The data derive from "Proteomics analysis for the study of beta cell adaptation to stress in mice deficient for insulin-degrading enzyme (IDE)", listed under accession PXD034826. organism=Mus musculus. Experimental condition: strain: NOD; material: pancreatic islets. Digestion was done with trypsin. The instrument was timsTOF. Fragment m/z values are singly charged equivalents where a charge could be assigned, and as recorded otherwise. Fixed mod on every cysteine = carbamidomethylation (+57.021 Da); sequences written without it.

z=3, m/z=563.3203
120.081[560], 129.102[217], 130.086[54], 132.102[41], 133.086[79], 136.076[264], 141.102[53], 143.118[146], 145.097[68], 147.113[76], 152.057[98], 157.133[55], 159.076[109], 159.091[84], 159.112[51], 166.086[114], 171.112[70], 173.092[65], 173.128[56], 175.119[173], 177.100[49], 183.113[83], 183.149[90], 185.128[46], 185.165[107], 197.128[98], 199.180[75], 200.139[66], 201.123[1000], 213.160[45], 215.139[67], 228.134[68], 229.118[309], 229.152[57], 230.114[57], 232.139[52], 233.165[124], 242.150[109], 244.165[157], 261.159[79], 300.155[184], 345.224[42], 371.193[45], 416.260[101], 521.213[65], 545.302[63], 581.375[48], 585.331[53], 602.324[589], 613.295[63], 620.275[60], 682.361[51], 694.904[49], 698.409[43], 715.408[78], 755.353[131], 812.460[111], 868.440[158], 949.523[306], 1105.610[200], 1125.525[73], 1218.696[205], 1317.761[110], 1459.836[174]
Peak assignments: 147.113 y1 | 244.165 y2 | 585.331 y5 | 812.460 y7 | 949.523 y8 | 1105.610 y10 | 1218.696 y11 | 1317.761 y12 | 694.904 y13^2 | 1459.836 y14 | 229.118 b2 | 300.155 b3 | 371.193 b4 | 129.102 y1-H2O | 130.086 y1-NH3 | 201.123 a2 | 242.150 AAV internal
Candidates, best first:
#1 DLAAVLGVHNLLNNPK (high)
Elemental formula: C75H126N22O22; Backbone bonds with an ion: 10 of 15; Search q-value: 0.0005; Organism: Mus musculus; Precursor neutral mass: 1686.939 Da; Order not fixed by the main ion series: D1-L2, G7-V8, N10-L11, L12-N14